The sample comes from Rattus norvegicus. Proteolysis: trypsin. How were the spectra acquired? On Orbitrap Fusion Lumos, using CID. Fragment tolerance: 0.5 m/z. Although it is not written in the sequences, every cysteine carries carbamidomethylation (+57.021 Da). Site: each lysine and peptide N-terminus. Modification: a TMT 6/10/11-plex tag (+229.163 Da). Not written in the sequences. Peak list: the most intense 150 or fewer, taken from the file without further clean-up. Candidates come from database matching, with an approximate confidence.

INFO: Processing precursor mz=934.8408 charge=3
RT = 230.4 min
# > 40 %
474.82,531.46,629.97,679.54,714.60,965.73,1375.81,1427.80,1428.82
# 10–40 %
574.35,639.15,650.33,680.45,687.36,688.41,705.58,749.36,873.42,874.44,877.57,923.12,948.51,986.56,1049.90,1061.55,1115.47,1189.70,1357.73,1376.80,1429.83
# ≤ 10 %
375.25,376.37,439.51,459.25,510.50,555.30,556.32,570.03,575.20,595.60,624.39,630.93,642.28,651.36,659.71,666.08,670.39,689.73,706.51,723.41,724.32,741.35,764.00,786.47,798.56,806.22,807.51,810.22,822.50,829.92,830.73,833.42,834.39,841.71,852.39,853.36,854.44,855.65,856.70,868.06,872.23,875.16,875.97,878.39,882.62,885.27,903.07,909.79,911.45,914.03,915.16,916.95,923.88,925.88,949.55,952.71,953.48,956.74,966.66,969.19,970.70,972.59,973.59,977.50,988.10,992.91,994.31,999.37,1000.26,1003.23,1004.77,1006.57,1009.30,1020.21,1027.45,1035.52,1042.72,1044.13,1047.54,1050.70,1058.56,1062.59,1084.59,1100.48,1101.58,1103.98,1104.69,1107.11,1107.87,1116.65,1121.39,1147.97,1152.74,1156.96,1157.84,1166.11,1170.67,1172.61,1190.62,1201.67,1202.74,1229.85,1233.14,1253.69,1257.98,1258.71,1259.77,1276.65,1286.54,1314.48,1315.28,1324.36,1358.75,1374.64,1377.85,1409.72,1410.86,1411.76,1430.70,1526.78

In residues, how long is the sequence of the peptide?
Length: 24 residues.

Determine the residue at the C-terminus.
Arginine, R.

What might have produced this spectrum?
1) TATFVQALQSVPETQVSVLDNGLR: 99%

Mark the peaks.
375.25 [b5^2+] | 459.25 [y4] | 474.82 [b7^2+] | 531.46 [b8^2+] | 574.35 [y5] | 575.20 [y5 isotope] | 650.33 [b4] | 651.36 [b4 isotope] | 687.36 [y6] | 688.41 [y6 isotope] | 705.58 [y13-H2O^2+] | 714.60 [y13^2+] | 749.36 [b5] | 786.47 [y7] | 873.42 [y8] | 874.44 [y8 isotope] | 877.57 [b6] | 878.39 [b6 isotope] | 948.51 [b7] | 949.55 [b7 isotope] | 956.74 [b16-H2O^2+] | 965.73 [b16^2+] | 972.59 [y9] | 973.59 [y9 isotope] | 1061.55 [b8] | 1062.59 [b8 isotope] | 1100.48 [y10] | 1101.58 [y10 isotope] | 1115.47 [b19^2+] | 1189.70 [b9] | 1190.62 [b9 isotope] | 1201.67 [y11] | 1276.65 [b10] | 1357.73 [b11-H2O] | 1375.81 [b11] | 1376.80 [b11 isotope] | 1427.80 [y13] | 1428.82 [y13 isotope] | 1526.78 [y14]

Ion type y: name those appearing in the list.
y4, y5, y6, y7, y8, y9, y10, y11, y13 and y14.